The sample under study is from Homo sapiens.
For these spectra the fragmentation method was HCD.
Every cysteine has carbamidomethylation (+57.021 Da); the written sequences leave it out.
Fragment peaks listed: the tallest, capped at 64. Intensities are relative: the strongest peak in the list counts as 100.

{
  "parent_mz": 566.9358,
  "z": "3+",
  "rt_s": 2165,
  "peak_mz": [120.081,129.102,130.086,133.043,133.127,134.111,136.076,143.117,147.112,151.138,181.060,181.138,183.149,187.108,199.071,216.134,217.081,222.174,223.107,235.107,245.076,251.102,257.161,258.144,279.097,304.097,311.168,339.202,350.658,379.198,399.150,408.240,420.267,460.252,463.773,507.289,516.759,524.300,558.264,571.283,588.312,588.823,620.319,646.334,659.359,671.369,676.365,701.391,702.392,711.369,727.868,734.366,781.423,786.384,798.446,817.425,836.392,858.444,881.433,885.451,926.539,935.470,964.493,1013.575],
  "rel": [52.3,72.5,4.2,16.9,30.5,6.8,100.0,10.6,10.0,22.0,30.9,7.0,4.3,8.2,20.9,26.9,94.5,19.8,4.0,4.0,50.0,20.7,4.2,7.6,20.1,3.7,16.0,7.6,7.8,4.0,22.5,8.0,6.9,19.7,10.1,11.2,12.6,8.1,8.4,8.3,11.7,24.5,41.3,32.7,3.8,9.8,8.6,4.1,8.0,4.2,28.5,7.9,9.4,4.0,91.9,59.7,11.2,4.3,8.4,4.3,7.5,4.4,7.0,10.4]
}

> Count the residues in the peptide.
14 residues.

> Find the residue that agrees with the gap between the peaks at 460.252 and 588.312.
Gap: 128.060 | Match: glutamine (Q) | Residue mass: 128.059

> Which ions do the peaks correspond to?
y1 147.112
y4 460.252
y5 588.312
y6 701.391
y7 798.446
y8 926.539
y8²⁺ 463.773
y9 1013.575
y9²⁺ 507.289
y10²⁺ 588.823
y11²⁺ 646.334
y12²⁺ 727.868
b2 245.076
y1-H2O 129.102
y1-NH3 130.086
y2-H2O 257.161
y2-NH3 258.144
y5-NH3 571.283
y7-NH3 781.423
a2 217.081
int. SK 216.134
int. YS-CO 223.107
int. YS 251.102
int. YD 279.097
int. PIQ 339.202
int. YSK 379.198
imm Y 136.076

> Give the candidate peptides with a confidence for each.
DEYDYSKPIQGQQK [0.99]

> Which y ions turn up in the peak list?
y1, y4, y5, y6, y7, y8, y9, y10, y11 and y12.

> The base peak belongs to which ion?
At m/z 136.076: imm Y, corresponding to the immonium ion of tyrosine.